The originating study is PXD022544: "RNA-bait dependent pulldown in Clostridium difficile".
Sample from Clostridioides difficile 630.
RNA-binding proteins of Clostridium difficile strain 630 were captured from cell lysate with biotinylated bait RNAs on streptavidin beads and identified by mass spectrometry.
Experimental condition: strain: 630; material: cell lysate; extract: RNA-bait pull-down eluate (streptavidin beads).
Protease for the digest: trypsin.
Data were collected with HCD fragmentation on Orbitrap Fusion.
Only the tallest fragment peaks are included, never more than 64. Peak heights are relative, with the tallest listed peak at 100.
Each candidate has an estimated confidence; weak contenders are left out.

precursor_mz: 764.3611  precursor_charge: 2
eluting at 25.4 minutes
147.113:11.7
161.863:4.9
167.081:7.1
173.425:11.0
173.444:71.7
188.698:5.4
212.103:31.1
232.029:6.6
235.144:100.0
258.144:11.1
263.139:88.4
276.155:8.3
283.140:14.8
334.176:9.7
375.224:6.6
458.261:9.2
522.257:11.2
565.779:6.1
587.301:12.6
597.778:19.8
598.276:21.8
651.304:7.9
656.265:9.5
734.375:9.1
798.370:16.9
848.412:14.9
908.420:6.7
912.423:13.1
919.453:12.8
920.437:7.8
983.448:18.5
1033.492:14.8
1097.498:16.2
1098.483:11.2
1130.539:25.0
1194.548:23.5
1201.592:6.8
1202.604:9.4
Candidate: VYAPNANFEM(ox)VEK
Match probability: 99%
Modified residues: oxidation on M10; Explained intensity: 76%; Bond coverage: 11 of 12; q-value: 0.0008; Protein: GTP diphosphokinase (relA, Q183H8); Residues: 15-27; Species: Clostridioides difficile; Observed mass: 1526.708 Da; Residues whose order the peaks leave open: V1-Y2
Ion assignments: 147.113 y1, 212.103 internal-PN, 235.144 a2, 258.144 y2-H2O, 263.139 b2, 276.155 y2, 283.140 internal-APN, 334.176 b3, 375.224 y3, 458.261 y4-CH4SO, 522.257 y4, 565.779 y10-CH4SO(2+), 587.301 y5-CH4SO, 597.778 y10(2+), 598.276 y10(2+) M+1, 651.304 y5, 734.375 y6-CH4SO, 798.370 y6, 848.412 y7-CH4SO, 912.423 y7, 919.453 y8-CH4SO, 983.448 y8, 1033.492 y9-CH4SO, 1097.498 y9, 1194.548 y10, 1201.592 y11-CH4SO, 1202.604 y11-CH4SO M+1